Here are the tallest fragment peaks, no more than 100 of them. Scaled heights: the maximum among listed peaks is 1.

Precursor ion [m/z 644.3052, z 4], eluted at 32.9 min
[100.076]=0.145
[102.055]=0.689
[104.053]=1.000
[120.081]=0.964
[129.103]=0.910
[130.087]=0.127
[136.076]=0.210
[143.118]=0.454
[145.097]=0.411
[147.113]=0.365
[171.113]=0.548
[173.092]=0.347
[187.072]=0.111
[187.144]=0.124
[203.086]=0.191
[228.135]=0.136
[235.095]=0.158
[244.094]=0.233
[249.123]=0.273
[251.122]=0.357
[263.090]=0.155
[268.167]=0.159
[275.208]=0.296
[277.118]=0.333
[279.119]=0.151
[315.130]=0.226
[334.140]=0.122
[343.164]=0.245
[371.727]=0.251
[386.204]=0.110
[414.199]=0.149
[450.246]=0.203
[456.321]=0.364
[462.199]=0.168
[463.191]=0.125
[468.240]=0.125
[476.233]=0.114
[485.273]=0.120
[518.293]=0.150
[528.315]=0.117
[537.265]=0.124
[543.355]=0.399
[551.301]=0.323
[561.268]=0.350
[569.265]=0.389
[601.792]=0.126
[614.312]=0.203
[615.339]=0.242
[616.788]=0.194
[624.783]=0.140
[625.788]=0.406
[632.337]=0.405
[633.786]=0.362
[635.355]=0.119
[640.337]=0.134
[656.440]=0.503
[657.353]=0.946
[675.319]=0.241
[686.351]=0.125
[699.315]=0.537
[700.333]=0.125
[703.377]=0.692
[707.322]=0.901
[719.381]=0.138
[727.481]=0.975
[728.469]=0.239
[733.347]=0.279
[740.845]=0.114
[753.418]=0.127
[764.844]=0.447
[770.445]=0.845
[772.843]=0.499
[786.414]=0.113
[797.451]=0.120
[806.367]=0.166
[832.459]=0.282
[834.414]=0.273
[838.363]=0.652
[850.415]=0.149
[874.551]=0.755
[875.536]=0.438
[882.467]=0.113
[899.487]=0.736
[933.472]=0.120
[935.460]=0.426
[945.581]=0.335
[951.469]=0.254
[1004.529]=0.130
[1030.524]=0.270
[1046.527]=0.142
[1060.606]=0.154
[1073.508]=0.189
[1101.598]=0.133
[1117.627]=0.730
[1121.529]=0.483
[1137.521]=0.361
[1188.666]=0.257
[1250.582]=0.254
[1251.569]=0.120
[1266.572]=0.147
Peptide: ATLKENLEMMFEGETM(+15.99)ANNEKK [80%]; alternatively ATLKENLEMM(+15.99)FEGETMANNEKK [10%]; alternatively ATLKENLEM(+15.99)MFEGETMANNEKK [5%]
The site of the modification is ambiguous.
Source protein: Rubrerythrin (MMP1136, Q6LY55)
Protein's organism: Methanococcus maripaludis
Fragment matches for the first candidate: 147.113 is y1+; 275.208 is y2+; 518.293 is y4+; 632.337 is y5+; 703.377 is y6+; 850.415 is y7+; 951.469 is y8+; 476.233 is y8++; 1137.521 is y10+; 569.265 is y10++; 1266.572 is y11+; 633.786 is y11++; 707.322 is y12++; 772.843 is y13++; 838.363 is y14++; 173.092 is b2+; 657.353 is b6+; 770.445 is b7+; 899.487 is b8+; 450.246 is b8++; 1030.524 is b9+; 129.103 is y1-H2O+; 130.087 is y1-NH3+; 686.351 is y6-NH3+; 786.414 is y7-CH4SO+; 537.265 is y10-CH4SO++; 601.792 is y11-CH4SO++; 624.783 is y11-H2O++; 675.319 is y12-CH4SO++; 740.845 is y13-CH4SO++; 806.367 is y14-CH4SO++; 268.167 is b3-H2O+; 640.337 is b6-NH3+; 753.418 is b7-NH3+; 882.467 is b8-NH3+; 145.097 is a2+; 334.140 is int FEG; 485.273 is int LKEN; 102.055 is imm(E); 104.053 is imm(M); 120.081 is imm(F)

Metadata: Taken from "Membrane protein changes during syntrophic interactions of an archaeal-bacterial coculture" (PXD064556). Species in the dataset: Nitratidesulfovibrio vulgaris str. Hildenborough and Methanococcus maripaludis S2. Recorded for this sample: treatment: monoculture; material: whole cells; medium: CCMA medium, anaerobic, 37 °C; time: stationary phase. Digestion: trypsin. Run on Orbitrap Exploris 480, fragmented with HCD.